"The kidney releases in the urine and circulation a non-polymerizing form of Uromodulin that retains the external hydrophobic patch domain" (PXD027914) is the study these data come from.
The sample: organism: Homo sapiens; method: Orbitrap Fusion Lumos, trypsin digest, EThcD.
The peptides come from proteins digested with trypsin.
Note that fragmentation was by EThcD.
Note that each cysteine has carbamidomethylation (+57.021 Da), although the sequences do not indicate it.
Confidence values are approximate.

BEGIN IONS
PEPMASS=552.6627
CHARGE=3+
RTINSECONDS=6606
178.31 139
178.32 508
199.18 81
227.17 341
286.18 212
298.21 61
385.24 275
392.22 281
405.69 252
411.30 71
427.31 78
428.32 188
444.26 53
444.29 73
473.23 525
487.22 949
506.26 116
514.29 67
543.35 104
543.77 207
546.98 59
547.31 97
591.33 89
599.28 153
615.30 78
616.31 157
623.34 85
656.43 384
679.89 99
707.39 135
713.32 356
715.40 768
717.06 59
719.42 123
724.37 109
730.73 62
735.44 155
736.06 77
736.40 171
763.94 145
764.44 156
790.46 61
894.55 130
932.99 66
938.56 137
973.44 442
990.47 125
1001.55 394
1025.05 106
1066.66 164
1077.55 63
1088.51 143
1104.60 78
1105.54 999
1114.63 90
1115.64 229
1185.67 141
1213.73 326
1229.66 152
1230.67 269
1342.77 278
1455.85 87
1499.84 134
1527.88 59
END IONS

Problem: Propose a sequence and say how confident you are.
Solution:
1. IIAIDINPAKFEIAK: 99%

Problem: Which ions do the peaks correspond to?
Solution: 735.44 (y6) | 623.34 (y11^2) | 679.89 (y12^2) | 715.40 (y13^2) | 444.26 (z4) | 591.33 (z5) | 719.42 (z6) | 790.46 (z7) | 1001.55 (z9) | 1114.63 (z10) | 1229.66 (z11) | 707.39 (z13^2) | 227.17 (b2) | 298.21 (b3) | 411.30 (b4) | 428.32 (c4) | 543.35 (c5) | 656.43 (c6) | 938.56 (c9) | 1066.66 (c10) | 1213.73 (c11) | 1342.77 (c12) | 1455.85 (c13) | 763.94 (c14^2) | 1115.64 (z10+H) | 1230.67 (z11+H) | 1527.88 (z14+H) | 427.31 (c4-H) | 199.18 (a2) | 764.44 (c14^2+i)